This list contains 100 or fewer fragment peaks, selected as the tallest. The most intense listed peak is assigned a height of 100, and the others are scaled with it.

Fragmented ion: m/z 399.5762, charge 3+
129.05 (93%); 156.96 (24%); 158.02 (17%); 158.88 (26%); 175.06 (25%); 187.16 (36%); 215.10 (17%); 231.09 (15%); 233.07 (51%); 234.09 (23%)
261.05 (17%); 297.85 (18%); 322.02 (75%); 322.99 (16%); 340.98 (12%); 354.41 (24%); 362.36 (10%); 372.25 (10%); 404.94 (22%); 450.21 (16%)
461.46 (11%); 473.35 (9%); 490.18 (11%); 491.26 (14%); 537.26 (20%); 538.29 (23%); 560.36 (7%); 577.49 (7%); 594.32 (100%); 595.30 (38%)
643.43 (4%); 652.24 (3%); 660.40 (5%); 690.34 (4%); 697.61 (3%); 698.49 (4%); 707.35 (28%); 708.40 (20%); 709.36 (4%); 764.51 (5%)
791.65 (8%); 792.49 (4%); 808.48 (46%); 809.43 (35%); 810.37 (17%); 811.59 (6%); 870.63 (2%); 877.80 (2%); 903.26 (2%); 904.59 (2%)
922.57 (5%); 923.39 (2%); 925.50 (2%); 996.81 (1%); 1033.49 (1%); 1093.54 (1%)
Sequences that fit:
1) KFLTLGSKFR [0.99]
Chemical formula: C57H93N15O13; Monoisotopic mass: 1195.7077 Da; Error: -0.8 ppm; Share of listed intensity explained: 48%; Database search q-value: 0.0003; Stretches of unproven order: K1-F2
Annotated peaks: 175.06 -> y1, 322.02 -> y2, 450.21 -> y3, 537.26 -> y4, 594.32 -> y5, 297.85 -> y5 2+, 707.35 -> y6, 354.41 -> y6 2+, 808.48 -> y7, 404.94 -> y7 2+, 461.46 -> y8 2+, 490.18 -> b4, 660.40 -> b6, 156.96 -> y1-H2O, 690.34 -> y6-NH3, 372.25 -> b3-NH3, 643.43 -> b6-NH3, 595.30 -> y5 M+1

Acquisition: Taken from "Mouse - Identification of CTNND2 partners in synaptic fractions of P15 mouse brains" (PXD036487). Source organism: Mus musculus. The digesting enzyme was trypsin. The measurements used Orbitrap Fusion as the mass spectrometer and HCD for fragmentation. Fragment tolerance: 0.5 m/z.